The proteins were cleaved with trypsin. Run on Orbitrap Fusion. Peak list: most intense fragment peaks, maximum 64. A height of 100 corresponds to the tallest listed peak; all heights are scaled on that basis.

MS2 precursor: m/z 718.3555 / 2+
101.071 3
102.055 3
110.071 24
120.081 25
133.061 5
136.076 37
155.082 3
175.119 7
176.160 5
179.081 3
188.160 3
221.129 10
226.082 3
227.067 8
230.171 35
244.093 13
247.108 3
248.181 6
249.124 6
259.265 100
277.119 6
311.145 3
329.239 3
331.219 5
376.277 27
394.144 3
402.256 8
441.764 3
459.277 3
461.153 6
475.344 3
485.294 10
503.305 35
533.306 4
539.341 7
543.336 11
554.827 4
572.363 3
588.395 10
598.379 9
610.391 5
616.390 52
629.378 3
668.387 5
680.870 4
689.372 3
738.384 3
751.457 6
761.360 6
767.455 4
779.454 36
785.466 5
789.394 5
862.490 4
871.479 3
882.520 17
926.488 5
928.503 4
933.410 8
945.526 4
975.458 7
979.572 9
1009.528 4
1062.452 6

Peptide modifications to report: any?
Yes - a TMT 6/10/11-plex tag on the N-terminus and oxidation on M6.

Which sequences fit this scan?
[+229.1629]-TATIYM[+15.9949]TFEN (confident, 99%)

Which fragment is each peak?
{"616.39": "b4+", "136.08": "immonium Y", "779.45": "b5+", "230.17": "whole tag", "503.31": "b3+", "120.08": "immonium F", "244.09": "y2-H2O+", "485.29": "b3-H2O+", "588.40": "a4+", "598.38": "b4-H2O+", "933.41": "y7+", "402.26": "b2+", "751.46": "a5+", "133.06": "y1+", "926.49": "b6+", "331.22": "b1+", "862.49": "b6-CH4SO+", "1009.53": "b7-H2O+", "102.06": "immonium E"}